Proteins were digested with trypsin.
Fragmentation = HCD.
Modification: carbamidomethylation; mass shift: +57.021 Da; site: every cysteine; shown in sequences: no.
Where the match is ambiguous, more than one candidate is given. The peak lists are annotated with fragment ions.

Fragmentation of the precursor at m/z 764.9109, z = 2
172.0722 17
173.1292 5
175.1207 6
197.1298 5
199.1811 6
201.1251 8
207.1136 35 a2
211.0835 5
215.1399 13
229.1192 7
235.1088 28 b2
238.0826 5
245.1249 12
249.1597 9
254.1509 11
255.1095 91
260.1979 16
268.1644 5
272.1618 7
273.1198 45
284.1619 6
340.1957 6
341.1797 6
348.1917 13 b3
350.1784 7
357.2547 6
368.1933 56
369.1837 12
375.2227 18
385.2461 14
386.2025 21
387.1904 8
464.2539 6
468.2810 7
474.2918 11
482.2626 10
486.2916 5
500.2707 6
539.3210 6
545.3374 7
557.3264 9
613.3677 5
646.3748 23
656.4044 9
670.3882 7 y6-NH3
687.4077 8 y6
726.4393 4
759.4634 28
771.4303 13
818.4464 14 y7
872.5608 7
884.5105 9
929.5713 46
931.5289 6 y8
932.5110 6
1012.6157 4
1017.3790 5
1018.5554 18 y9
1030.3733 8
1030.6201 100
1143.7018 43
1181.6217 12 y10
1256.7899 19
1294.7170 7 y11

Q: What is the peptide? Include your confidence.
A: SFLYSLMIDNVVK (firm, 99%)
Likely co-fragmented peptide: NGTLITGIITAVDIK [z=2] - 172.0722 is b2; 260.1979 is y2; 273.1198 is b3; 375.2227 is y3; 386.2025 is b4; 474.2918 is y4; 646.3748 is y6; 759.4634 is y7; 929.5713 is y9; 1030.6201 is y10; 1143.7018 is y11; 1256.7899 is y12